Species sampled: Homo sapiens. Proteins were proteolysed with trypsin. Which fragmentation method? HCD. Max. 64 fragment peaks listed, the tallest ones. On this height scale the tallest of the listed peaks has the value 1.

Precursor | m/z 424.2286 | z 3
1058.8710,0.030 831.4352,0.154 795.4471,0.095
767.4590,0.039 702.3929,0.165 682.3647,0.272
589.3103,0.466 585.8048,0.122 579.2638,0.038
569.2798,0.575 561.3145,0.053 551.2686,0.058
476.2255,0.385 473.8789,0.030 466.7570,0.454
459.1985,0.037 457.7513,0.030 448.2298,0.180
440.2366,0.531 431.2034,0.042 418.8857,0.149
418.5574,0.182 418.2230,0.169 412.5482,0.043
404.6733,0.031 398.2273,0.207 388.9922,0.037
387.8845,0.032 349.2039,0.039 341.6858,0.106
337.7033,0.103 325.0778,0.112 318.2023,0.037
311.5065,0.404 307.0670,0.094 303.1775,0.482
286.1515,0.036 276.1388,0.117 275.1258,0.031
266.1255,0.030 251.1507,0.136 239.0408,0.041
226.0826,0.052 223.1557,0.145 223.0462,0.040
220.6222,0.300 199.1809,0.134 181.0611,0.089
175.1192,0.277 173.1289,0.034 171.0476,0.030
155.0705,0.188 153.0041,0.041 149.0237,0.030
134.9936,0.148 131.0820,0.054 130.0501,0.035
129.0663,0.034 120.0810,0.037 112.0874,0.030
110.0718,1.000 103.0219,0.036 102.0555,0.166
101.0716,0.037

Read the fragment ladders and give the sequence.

With a charge of 3+, the precursor at m/z 424.2286 amounts to 1269.664 Da as a neutral molecule.

y series, read from the C-terminus, beginning at water plus a proton (19.018):
y1 175.1192: +156.1014 = R
y2 303.1775: +128.0583 = Q
y3 440.2366: +137.0591 = H
y4 569.2798: +129.0432 = E
y5 682.3647: +113.0849 = L/I
y6 795.4471: +113.0824 = L/I
Last y ion to whole peptide (MH+): 475.22 = a stretch of undetermined residues

Here is the b series, read from the N-terminus and starting from a proton (1.007):
b? 226.0826: +225.0753 = a stretch of undetermined residues
b? 476.2255: +250.1429 = perhaps H + L/I (order unknown)
b? 589.3103: +113.0848 = L/I
b? 702.3929: +113.0826 = L/I
b? 831.4352: +129.0423 = E
MH+ minus water minus the last b ion: 421.23 = a stretch of undetermined residues

From these steps alone: [gap 225.0753][gap 250.1429]LLEHQR. I and L are not distinguished.

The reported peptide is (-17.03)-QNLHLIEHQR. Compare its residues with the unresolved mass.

- (-17.03)-QN: calculated 225.075, observed 225.0753
- LH: calculated 250.143, observed 250.1429
The whole peptide comes to 1269.658 Da, against 1269.664 measured.

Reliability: confident, 99%
Annotation: y1 (175.1192), y2 (303.1775), y3 (440.2366), y3²⁺ (220.6222), y4 (569.2798), y5 (682.3647), y5²⁺ (341.6858), y6 (795.4471), y6²⁺ (398.2273), y7²⁺ (466.7570), y7³⁺ (311.5065), y8³⁺ (349.2039), b2 (226.0826), b4 (476.2255), b5 (589.3103), b6 (702.3929), b7 (831.4352), y2-NH3 (286.1515), y4-H2O (551.2686), y4-H2O²⁺ (276.1388), y7-H2O²⁺ (457.7513), b4-NH3 (459.1985), a4 (448.2298), a5 (561.3145), p-H2O³⁺ (418.2230), internal-LH-CO (223.1557), internal-LH (251.1507), internal-HQ (266.1255), immonium Q (101.0716), immonium E (102.0555), immonium H (110.0718), immonium R-NH3 (112.0874), p-H2O³⁺ iso1 (418.5574)